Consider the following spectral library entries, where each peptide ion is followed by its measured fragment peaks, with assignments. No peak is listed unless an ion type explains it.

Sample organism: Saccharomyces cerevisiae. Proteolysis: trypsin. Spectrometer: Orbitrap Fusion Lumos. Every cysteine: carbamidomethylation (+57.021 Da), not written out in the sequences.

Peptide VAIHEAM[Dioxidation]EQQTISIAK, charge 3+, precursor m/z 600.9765
171.113	15	b2
187.144	9	int(TI-CO)
201.123	11	y2-NH3
215.139	7	int(TI)
218.150	42	y2
251.150	11	int(IH)
267.109	9	int(HE)
284.160	7	int(TIS-H2O)
302.171	7	int(TIS)
331.234	27	y3
371.727	8	y7-H2O^2
380.193	9	int(IHE)
392.686	8	b7^2
393.261	7	a4
418.266	66	y4
421.256	15	b4
435.755	7	y8-H2O^2
451.230	9	int(AIHE)
457.208	20	b8^2
512.232	9	b9-H2O^2
521.237	18	b9^2
531.350	43	y5
550.299	21	b5
621.335	38	b6
626.784	8	b11-H2O^2
632.398	100	y6
635.790	9	b11^2
742.446	15	y7-H2O
743.430	27	y7-NH3
750.854	8	y13-NH3^2
760.456	67	y7
784.366	74	b7
807.397	9	y14-NH3^2
842.915	10	y15-NH3^2
871.489	14	y8-NH3
888.515	8	y8
913.408	49	b8
1041.466	31	b9
Reliability: probable, 90%